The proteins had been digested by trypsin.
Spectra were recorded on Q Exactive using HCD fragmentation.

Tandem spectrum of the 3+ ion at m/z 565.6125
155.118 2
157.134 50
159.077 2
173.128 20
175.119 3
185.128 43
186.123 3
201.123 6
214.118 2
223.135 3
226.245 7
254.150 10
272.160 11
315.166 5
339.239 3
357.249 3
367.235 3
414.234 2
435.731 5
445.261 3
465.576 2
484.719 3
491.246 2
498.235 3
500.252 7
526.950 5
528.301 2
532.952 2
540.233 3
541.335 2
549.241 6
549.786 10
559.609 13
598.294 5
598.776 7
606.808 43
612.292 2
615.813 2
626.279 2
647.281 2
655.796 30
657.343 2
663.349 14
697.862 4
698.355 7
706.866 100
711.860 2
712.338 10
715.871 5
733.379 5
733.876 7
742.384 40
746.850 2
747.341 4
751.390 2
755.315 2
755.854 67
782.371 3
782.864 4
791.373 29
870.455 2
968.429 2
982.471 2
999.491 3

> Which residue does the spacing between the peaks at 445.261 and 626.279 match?
The gap is 181.018, which matches threonine (T) with phosphorylation, residue mass 181.014.

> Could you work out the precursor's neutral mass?
Neutral mass = 3 × (m/z − 1.00728) = 1693.816 Da.

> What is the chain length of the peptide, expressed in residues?
Peptide length = 14 residues.

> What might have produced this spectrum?
LASINVENVET(ph)NRR, 99%

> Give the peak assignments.
157.134 is a(2) | 159.077 is int(AS) | 173.128 is int(SI-CO) | 175.119 is y(1) | 185.128 is b(2) | 186.123 is int(NV-CO) | 201.123 is int(SI) | 214.118 is int(NV) | 223.135 is y(3)++ | 254.150 is b(3)-H2O | 272.160 is b(3) | 315.166 is int(SIN) | 367.235 is b(4)-H2O | 414.234 is int(SINV) | 435.731 is y(7)-H3PO4++ | 445.261 is y(3) | 484.719 is y(7)++ | 500.252 is y(8)-H3PO4++ | 528.301 is y(4)-H3PO4 | 532.952 is precursor-H3PO4+++ | 540.233 is y(8)-H2O++ | 549.241 is y(8)++ | 549.786 is y(9)-H3PO4++ | 559.609 is precursor-H2O+++ | 598.776 is y(9)++ | 606.808 is y(10)-H3PO4++ | 626.279 is y(4) | 647.281 is y(10)-NH3++ | 655.796 is y(10)++ | 657.343 is y(5)-H3PO4 | 663.349 is y(11)-H3PO4++ | 706.866 is y(12)-H3PO4++ | 712.338 is y(11)++ | 742.384 is y(13)-H3PO4++ | 746.850 is y(12)-H2O++ | 747.341 is y(12)-NH3++ | 755.315 is y(5) | 755.854 is y(12)++ | 782.371 is y(13)-H2O++ | 782.864 is y(13)-NH3++ | 791.373 is y(13)++ | 870.455 is y(7)-H3PO4 | 968.429 is y(7) | 999.491 is y(8)-H3PO4

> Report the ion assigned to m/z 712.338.
The peak at m/z 712.338 is the ion y(11)++, which here means the last 11 residues (INVENVETNRR), charge 2+.

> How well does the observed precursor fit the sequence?
The error is +0.5 ppm, given a calculated m/z of 565.6122.

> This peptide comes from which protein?
Fructose-bisphosphate aldolase 8, cytosolic (FBA8, Q9LF98), residues 40 to 53 (not unique: other genes encoding it, 2).

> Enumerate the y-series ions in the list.
y1, y3, y4, y5, y7, y8, y9, y10, y11, y12 and y13.